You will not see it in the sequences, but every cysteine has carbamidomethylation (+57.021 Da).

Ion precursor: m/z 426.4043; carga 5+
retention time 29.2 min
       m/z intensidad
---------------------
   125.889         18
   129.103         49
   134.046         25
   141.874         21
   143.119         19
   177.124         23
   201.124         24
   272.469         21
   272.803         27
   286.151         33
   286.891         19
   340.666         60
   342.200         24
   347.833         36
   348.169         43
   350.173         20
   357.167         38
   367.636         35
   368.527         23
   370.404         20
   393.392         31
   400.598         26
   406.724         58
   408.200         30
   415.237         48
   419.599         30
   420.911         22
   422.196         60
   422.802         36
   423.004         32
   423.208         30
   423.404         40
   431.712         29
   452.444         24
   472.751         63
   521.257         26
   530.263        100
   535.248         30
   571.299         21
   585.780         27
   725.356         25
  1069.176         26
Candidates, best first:
1. DDRHRYPEDDQLRQRE | highly likely
Chemical formula: C86H134N32O32
Cleavages seen: 5 of 15
Source protein: Uncharacterized protein LOC113505133 isoform X1 (LOC113505133, A0A7E5WT63)
Location: 928-943
Peak identities:
  286.151 y2-H2O
  340.666 b5^2
  342.200 y5-H2O^2
  357.167 b8^3
  406.724 y6-NH3^2
  415.237 y6^2
  422.196 b6^2
  422.802 prec-H2O^5
  423.004 prec-NH3^5
  423.208 prec-NH3^5 13C
  472.751 y7^2
  521.257 y8-H2O^2
  530.263 y8^2
  535.248 b8^2
  571.299 y4-NH3
  585.780 y9-H2O^2

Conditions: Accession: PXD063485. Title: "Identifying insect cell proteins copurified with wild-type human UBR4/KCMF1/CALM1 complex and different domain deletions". organism=Trichoplusia ni. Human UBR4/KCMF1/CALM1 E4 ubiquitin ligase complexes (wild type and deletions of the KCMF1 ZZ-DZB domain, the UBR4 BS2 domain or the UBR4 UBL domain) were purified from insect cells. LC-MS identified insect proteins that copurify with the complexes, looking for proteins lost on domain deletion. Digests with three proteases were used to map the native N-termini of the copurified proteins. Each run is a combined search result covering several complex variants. Experimental condition: strain: High Five cells; material: purified recombinant human UBR4/KCMF1/CALM1 complex with copurified insect proteins; extract: HisTrap affinity and size-exclusion purification. Proteins were proteolysed with Asp-N. Fragmentation was carried out by HCD, with Orbitrap Exploris 480 as the instrument.